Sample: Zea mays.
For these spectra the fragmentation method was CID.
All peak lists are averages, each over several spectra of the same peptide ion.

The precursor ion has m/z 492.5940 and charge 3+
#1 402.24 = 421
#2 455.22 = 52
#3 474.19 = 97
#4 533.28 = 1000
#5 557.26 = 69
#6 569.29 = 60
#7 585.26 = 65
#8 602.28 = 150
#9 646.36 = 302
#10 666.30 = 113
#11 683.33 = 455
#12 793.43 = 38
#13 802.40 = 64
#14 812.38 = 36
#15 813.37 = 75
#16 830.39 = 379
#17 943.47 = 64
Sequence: DIKPDNFLMGLGR, good, 90%
Modified residues: none
Bonds covered: 5 of 12
Residues the ladder does not order: D1-D5, G10-R13
Fragment matches: y4 at 402.24 | y5 at 533.28 | y6 at 646.36 | y7 at 793.43 | b5 at 569.29 | b6 at 683.33 | b7 at 830.39 | b8 at 943.47 | b6-17 at 666.30 | b7-18 at 812.38 | b7-17 at 813.37 | b10-18^2 at 557.26 | a7 at 802.40 | int. KPDN at 455.22 | int. PDNF at 474.19